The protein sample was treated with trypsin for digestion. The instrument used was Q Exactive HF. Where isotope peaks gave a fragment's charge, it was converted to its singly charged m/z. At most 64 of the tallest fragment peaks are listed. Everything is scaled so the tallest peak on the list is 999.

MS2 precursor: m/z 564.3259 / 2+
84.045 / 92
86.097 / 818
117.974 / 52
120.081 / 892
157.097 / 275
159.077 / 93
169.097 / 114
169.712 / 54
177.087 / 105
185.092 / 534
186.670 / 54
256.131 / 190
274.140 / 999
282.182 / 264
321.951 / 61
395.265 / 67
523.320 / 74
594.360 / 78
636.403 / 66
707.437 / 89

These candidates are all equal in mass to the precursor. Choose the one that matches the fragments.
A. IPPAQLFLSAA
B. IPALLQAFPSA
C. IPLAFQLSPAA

B = IPALLQAFPSA.

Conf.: 99%
Marked peaks: 84.045 is imm(Q-17), 86.097 is imm(L/I), 120.081 is imm(F), 157.097 is internal PS-28, 159.077 is y2-18, 169.097 is internal PA, 177.087 is y2, 185.092 is internal PS, 256.131 is y3-18, 274.140 is y3, 282.182 is b3, 395.265 is b4, 523.320 is internal PALLQ, 594.360 is internal PALLQA, 636.403 is b6, 707.437 is b7